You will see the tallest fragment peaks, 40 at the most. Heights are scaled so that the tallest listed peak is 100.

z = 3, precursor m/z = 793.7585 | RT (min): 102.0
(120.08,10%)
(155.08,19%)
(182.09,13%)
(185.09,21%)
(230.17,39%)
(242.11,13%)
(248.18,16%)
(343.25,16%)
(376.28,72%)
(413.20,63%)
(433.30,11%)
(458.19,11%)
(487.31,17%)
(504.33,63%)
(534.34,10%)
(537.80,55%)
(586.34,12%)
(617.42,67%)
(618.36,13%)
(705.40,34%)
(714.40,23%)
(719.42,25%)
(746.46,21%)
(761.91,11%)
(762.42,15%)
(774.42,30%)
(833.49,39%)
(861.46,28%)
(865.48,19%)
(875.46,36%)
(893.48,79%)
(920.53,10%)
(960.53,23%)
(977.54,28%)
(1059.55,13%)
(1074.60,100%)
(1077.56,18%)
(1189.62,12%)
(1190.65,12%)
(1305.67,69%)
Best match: [+229.1629]-LSSTSSTPSLDPGSSELQK[+229.1629] - 99%
Modifications: a TMT 6/10/11-plex tag on the N-terminus and a TMT 6/10/11-plex tag on K19; Formula: C95[13C]8H173N23[15N]2O38; Intensity explained: 83%; Backbone bonds with an ion: 14 of 18; Species: Felis catus; Neutral mass: 2378.254 Da; Peptide ends: one end was not made by the enzyme
Peak identities:
y8	1074.60
b7	893.48
y1	376.28
b11	1305.67
y3	617.42
internal PSLD	413.20
y2	504.33
y8(2+)	537.80
y5	833.49
intact tag	230.17
b7-18	875.46
b5	705.40
b6-18	774.42
y7	977.54
internal PS	185.09
y4	746.46
a7	865.48
internal PG	155.08
b9	1077.56
y2-17	487.31
b1	343.25
b9-18	1059.55
b4	618.36
internal PGS	242.11
y9	1189.62
b10	1190.65
internal PGSSE	458.19
y6	920.53

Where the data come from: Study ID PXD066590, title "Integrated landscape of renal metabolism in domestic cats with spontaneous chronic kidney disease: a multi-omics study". Biological source: Felis catus. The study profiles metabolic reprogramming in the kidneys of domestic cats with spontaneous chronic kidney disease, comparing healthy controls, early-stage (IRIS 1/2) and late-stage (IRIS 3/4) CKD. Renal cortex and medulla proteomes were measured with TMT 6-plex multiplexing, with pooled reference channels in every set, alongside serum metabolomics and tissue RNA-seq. Sample details: material: kidney cortex. Enzyme: trypsin. MS/MS acquired on Orbitrap Fusion Lumos.